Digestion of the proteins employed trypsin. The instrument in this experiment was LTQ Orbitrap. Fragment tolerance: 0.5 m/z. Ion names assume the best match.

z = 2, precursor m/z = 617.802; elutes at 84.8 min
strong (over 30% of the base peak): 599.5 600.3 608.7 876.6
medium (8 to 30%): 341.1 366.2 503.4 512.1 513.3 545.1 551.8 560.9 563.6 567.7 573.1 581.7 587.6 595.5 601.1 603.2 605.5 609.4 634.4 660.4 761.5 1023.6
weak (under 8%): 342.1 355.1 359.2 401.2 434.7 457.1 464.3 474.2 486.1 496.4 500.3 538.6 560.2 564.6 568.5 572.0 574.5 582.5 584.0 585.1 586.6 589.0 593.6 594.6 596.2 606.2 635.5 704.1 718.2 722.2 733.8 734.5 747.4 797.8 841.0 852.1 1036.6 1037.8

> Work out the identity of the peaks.
b3-18: 341.1
b3: 359.2
y3: 366.2
b4: 474.2
y4-17: 496.4
y8-18^2+: 503.4
y4: 513.3
y9^2+: 560.9
parent-18^2+: 608.7
y5: 660.4
b6: 722.2
y6: 761.5
y7: 876.6
y8: 1023.6
b9-18: 1036.6

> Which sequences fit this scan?
  NPFDTFFGQR[+6.0201] (near certain, 99%)

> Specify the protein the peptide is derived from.
DnaJ homolog subfamily B member 1 (Dnajb1, Q9QYJ3), residues 110 to 119.

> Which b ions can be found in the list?
b3, b4 and b6.

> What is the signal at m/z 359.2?
The ion at m/z 359.2 is b3, corresponding to the first 3 residues (NPF), charge 1+.